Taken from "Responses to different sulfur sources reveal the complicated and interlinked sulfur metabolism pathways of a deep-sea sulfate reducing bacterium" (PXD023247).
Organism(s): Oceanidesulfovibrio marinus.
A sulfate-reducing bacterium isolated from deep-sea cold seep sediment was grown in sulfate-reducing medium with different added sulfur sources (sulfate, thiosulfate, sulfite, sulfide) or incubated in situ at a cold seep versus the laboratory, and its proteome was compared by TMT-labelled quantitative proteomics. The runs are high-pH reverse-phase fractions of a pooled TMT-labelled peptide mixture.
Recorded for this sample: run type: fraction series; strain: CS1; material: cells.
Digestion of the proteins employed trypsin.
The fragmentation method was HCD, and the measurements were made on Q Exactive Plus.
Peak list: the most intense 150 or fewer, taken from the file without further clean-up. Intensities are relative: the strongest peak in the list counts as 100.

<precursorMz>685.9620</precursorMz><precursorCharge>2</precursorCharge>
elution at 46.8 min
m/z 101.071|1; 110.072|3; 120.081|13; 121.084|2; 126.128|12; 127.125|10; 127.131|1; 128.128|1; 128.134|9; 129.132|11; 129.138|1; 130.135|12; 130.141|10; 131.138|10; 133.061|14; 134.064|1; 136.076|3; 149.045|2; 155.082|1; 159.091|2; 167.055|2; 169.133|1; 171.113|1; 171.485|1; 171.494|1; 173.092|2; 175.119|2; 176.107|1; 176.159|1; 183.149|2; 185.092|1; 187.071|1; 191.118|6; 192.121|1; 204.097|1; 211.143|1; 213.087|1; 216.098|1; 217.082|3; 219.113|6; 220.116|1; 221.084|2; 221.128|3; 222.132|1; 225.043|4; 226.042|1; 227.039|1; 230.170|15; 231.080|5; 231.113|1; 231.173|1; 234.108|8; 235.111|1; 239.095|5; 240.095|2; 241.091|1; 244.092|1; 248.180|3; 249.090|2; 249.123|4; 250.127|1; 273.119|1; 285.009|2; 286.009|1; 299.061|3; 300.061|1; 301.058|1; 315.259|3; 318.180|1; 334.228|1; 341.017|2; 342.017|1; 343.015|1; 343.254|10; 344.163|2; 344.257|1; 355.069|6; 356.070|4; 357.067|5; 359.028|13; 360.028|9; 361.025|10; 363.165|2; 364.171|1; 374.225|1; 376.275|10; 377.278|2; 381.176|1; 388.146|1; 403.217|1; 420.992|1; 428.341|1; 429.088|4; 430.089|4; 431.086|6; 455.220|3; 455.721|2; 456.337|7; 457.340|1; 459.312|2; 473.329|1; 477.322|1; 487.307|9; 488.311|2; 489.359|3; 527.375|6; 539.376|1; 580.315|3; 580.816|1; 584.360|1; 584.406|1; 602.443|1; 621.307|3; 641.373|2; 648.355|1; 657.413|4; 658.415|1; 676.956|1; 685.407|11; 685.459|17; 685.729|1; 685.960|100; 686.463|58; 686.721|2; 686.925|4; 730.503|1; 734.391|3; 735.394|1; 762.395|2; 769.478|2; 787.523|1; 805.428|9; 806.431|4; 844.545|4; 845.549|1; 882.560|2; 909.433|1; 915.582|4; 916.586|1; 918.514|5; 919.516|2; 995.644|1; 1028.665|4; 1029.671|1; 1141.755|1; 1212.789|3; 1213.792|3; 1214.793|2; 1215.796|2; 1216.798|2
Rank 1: (+229.16)-LLAGGGALLK(+229.16)
How sure: secure
Modifications: a TMT 6/10/11-plex tag on the N-terminus and a TMT 6/10/11-plex tag on K10
Calculated mass: 1369.9063 Da
Precursor mass error: +2.3 ppm
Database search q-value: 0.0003
From protein: Cell shape-determining protein MreB (mreB, A0A6P1ZIH9)
Position in protein: 288-297
Neutral mass: 1369.909 Da
Peak annotations: 685.96 (precursor^2+), 686.46 (precursor^2+ 13C), 230.17 (whole tag), 130.14 (reporter ion), 126.13 (reporter ion), 129.13 (reporter ion), 131.14 (reporter ion), 127.13 (reporter ion), 343.25 (b1), 376.28 (y1), 130.14 (reporter ion), 128.13 (reporter ion), 456.34 (b2), 527.38 (b3), 915.58 (y8), 844.55 (y7), 1028.67 (y9), 315.26 (a1), 489.36 (y2), 882.56 (b8), 769.48 (b7), 377.28 (y1 13C), 1029.67 (y9 13C), 995.64 (b9), 129.14 (reporter ion), 916.59 (y8 13C), 602.44 (y3), 845.55 (y7 13C), 787.52 (y6), 457.34 (b2 13C), 128.13 (reporter ion), 730.50 (y5), 127.13 (reporter ion), 676.96 (precursor-H2O^2+), 344.26 (b1 13C), 231.17 (whole tag 13C), 428.34 (a2)